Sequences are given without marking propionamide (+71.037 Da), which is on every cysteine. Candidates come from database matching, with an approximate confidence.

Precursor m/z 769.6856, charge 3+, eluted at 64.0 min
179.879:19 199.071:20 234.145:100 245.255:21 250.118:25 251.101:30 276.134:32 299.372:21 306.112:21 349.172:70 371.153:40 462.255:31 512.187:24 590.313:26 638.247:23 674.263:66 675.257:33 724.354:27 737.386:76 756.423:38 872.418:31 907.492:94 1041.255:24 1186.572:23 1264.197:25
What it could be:
  ATNYNPGSESTDYGIFQIN[+0.9840]SK [0.90]
PTMs: deamidation on N19
Theoretical neutral mass: 2306.0339 Da
Neutral mass: 2306.035 Da
Residues whose order the peaks leave open: A1-N5, P6-Y13, G14-I15, S20-K21
Matched peaks: y2 = 234.145, y3 = 349.172, y4 = 462.255, y5 = 590.313, y6 = 737.386, y8 = 907.492, y16++ = 872.418, FQ internal = 276.134, PGSE internal = 371.153

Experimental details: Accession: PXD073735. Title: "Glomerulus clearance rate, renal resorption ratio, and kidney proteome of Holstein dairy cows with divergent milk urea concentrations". Organism: Bos taurus. Recorded for this sample: strain: German Holstein; material: kidney cortex and medulla; medium: total mixed ration, 15% crude protein. The sample was digested using trypsin. Data acquired on Q Exactive HF.